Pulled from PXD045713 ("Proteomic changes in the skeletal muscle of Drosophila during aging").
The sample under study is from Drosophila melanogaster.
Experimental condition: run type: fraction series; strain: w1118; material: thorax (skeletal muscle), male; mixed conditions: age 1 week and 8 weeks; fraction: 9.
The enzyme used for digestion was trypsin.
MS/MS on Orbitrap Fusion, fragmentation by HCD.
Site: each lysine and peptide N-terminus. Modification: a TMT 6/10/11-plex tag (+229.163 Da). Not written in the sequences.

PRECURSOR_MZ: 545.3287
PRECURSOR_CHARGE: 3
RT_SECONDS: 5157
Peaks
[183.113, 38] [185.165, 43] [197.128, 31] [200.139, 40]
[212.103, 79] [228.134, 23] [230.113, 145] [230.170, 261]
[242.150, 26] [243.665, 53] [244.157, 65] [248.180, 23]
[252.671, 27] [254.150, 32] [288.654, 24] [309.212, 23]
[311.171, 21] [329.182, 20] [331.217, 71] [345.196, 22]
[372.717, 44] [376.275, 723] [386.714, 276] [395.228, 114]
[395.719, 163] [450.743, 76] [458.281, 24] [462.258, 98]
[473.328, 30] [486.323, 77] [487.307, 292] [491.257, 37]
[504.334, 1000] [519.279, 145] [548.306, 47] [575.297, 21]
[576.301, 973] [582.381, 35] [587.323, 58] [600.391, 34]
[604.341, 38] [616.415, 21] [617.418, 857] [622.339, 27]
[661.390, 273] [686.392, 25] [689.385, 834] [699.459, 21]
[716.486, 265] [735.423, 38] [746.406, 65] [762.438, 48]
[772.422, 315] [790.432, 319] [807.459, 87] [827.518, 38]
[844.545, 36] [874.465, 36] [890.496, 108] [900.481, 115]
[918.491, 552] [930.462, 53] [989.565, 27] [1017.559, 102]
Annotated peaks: 376.275 -> y1 +K; 504.334 -> y2 +Q; 252.671 -> y2 2+; 617.418 -> y3 +L; 309.212 -> y3 2+; 716.486 -> y4 +V; 844.545 -> y5 +Q; 331.217 -> b1 +T; 462.258 -> b2 +M; 519.279 -> b3 +G; 576.301 -> b4 +G; 689.385 -> b5 +L; 790.432 -> b6 +T; 918.491 -> b7 +Q; 1017.559 -> b8 +V; 486.323 -> y2-H2O; 487.307 -> y2-NH3; 244.157 -> y2-NH3 2+; 600.391 -> y3-NH3; 699.459 -> y4-NH3; 827.518 -> y5-NH3; 772.422 -> b6-H2O; 900.481 -> b7-H2O; 548.306 -> a4; 661.390 -> a5; 762.438 -> a6; 890.496 -> a7; 989.565 -> a8; 200.139 -> internal QV-CO; 212.103 -> internal TQ-H2O; 228.134 -> internal QV; 230.113 -> internal TQ; 242.150 -> internal LQ; 311.171 -> internal TQV-H2O; 329.182 -> internal TQV; 230.170 -> cleaved tag
Sequence: TMGGLTQVLQK
Probability: 99%
Other possibilities: none found
Modified residues: only the fixed ones
Calculated mass: 1632.9639 Da
Precursor error: +0.3 ppm
Explained intensity: 84%
Bonds covered: 10 of 10
From protein: GH27380p (CG1607, Q95T33)
Position in protein: 109-119
Protein's organism: Drosophila melanogaster
Probable second peptide in the scan: LDEVEDVLTTNR [z=3] - 458.281 -> b2; 491.257 -> y4; 587.323 -> b3; 604.341 -> y5; 686.392 -> b4; 930.462 -> b6